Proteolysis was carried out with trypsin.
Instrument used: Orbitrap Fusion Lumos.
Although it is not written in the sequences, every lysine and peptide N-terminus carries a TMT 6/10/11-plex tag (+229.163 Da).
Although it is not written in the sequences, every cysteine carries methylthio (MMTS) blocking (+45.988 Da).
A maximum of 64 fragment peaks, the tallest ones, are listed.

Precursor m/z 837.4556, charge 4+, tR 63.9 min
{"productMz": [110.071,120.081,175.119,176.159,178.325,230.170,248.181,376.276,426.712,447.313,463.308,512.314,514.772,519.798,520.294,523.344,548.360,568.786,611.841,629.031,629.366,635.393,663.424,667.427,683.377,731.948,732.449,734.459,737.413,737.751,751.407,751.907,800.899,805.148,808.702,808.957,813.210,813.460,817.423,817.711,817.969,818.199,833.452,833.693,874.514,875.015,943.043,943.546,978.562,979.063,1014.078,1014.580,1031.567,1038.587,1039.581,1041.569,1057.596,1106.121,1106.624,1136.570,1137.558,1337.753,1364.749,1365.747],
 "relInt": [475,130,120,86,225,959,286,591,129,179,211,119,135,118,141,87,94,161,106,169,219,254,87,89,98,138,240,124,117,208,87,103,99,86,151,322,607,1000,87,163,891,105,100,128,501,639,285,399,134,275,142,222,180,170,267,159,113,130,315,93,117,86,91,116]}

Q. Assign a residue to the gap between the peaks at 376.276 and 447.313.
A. Between the peaks lies a gap of 71.037, matching alanine (A), for which the residue mass is 71.037.

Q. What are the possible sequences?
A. RGS(ph)LELGNPSAAHLGDELKEVSTAK
Assignment confidence: confident
Close rivals: -

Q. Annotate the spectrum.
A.
imm H 110.071
tag ion 230.170
y1 376.276
b5(2+) 426.712
y2 447.313
b3-H3PO4 512.314
b8-H3PO4(2+) 519.798
y3 548.360
b8(2+) 568.786
b10-H3PO4(2+) 611.841
y13(3+) 629.031
y13(3+) M+1 629.366
y4 635.393
y8(2+) 667.427
y9(2+) 731.948
y9(2+) M+1 732.449
y5 734.459
y17(3+) 737.751
b13-H3PO4(2+) 751.407
b13-H3PO4(2+) M+1 751.907
y11(2+) 817.969
y12(2+) 874.514
y12(2+) M+1 875.015
y13(2+) 943.043
y13(2+) M+1 943.546
y14(2+) 978.562
y14(2+) M+1 979.063
y15(2+) 1014.078
y15(2+) M+1 1014.580
b8-H3PO4 1038.587
y16(2+) 1057.596
y17(2+) 1106.121
y17(2+) M+1 1106.624
b8 1136.570
b12-H3PO4 1364.749
b12-H3PO4 M+1 1365.747

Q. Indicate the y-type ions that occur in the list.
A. y1, y2, y3, y4, y5, y8, y9, y11, y12, y13, y14, y15, y16 and y17.